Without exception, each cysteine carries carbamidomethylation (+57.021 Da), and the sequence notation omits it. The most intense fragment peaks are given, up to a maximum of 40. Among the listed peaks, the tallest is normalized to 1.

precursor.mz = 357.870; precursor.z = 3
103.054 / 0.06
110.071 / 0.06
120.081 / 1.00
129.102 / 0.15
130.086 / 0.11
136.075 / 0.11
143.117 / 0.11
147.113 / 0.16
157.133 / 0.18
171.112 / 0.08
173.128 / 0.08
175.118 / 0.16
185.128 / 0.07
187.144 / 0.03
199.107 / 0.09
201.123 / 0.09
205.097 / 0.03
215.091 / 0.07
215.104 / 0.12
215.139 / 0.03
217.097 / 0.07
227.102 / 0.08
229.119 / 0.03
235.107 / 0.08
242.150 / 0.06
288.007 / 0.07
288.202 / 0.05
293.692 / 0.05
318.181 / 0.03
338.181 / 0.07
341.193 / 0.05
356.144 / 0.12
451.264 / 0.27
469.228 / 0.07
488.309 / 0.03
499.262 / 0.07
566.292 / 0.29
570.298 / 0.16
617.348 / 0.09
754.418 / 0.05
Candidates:
1. FGIAIAGTHGK (very high)
Cleavages seen: 6 of 10
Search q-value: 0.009
Precursor neutral mass: 1070.588 Da
Fragment ions: 110.071: immonium H, 120.081: immonium F, 129.102: y1-H2O, 130.086: y1-NH3, 147.113: y1, 205.097: b2, 242.150: internal GIA, 318.181: b3, 341.193: y3, 499.262: y5, 570.298: y6, 754.418: y8

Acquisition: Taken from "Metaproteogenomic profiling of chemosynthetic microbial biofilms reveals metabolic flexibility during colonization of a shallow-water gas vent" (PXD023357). The sample: organism: microbial mat metagenome (Epsilon- and Gammaproteobacteria); material: filamentous microbial biofilm; setting: shallow-water marine gas vent, about 3 m depth; extract: total protein, Laemmli buffer and urea, in-gel trypsin digest; method: label-free nanoLC-MS/MS, C18, Q Exactive HF, data-dependent acquisition. Digestion: trypsin.